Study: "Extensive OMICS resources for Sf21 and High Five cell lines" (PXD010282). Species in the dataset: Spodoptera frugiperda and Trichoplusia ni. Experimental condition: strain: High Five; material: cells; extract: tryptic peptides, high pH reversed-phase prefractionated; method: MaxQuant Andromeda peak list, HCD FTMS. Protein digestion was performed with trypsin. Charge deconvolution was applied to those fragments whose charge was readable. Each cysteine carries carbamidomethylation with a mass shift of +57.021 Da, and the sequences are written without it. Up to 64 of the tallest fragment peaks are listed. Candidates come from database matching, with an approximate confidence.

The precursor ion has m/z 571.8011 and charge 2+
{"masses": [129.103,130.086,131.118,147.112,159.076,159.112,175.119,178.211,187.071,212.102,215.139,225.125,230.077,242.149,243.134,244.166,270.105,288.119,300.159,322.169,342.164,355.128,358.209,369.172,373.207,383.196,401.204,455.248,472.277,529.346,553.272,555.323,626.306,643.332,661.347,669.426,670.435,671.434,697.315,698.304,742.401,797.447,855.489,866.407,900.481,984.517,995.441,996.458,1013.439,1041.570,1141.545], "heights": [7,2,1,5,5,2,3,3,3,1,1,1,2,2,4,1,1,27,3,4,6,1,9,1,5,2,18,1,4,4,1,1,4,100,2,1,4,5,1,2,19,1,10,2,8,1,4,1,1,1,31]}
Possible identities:
1) TGELVPAHYR (near certain, 99%)
Mods: none
Elemental formula: C51H79N15O15
Monoisotopic mass: 1141.5880 Da
Matched intensity: 63%
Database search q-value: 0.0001
Precursor neutral mass: 1141.588 Da
Order not shown by the fragments: T1-G2, P6-Y9
Peak assignments:
159.076,b2
175.119,y1
187.071,internal GE
215.139,internal EL-CO
225.125,internal EL-H2O
243.134,internal EL
270.105,b3-H2O
288.119,b3
322.169,y5²⁺
373.207,a4
383.196,b4-H2O
401.204,b4
626.306,y5-NH3
643.332,y5
742.401,y6
855.489,y7